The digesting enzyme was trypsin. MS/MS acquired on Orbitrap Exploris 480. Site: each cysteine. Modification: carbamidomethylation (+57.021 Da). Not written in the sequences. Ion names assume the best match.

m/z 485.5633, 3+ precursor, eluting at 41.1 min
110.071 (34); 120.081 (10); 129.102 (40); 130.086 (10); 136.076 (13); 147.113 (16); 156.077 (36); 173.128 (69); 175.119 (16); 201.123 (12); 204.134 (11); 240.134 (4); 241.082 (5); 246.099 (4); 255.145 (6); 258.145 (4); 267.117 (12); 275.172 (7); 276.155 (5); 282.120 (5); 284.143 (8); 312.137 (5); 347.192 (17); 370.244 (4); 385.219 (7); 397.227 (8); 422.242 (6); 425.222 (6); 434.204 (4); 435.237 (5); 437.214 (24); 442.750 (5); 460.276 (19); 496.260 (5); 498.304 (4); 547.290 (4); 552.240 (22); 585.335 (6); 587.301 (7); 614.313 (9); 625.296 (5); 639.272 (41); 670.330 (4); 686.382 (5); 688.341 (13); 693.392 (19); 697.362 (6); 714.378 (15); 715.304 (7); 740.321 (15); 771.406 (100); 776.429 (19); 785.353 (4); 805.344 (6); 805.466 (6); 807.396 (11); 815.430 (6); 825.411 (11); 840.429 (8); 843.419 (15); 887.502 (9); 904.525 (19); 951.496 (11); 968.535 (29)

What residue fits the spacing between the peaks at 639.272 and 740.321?
The separation is 101.049, consistent with threonine (T) at residue mass 101.048.

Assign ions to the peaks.
175.119 -> y1+ +R, 437.214 -> y3+ +FD, 552.240 -> y4+ +D, 639.272 -> y5+ +S, 740.321 -> y6+ +T, 370.244 -> b3+ +KQI, 614.313 -> b5+ +DE, 240.134 -> b2-NH3+, 120.081 -> b2-H2O++

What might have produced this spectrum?
KQIDETTSDFDR [very strong]
Apparently also in the isolation window: KM[Oxidation]SALFAGK (2+), giving 147.113 -> y1+, 204.134 -> y2+, 275.172 -> y3+, 422.242 -> y4+, 434.204 -> b4+, 547.290 -> b5+, 693.392 -> y7+, 840.429 -> y8+